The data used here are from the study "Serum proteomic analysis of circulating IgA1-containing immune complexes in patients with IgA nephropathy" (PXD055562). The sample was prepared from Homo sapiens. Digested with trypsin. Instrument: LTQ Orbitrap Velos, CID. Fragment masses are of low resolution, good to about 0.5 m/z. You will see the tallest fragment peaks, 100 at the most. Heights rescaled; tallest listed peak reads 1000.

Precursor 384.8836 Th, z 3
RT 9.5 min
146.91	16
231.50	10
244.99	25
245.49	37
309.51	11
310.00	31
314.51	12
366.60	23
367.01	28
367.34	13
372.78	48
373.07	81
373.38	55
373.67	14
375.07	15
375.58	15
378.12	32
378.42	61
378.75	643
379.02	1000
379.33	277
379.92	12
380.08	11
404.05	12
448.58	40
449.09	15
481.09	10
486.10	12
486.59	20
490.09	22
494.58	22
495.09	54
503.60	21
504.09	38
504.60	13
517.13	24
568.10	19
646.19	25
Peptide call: unknown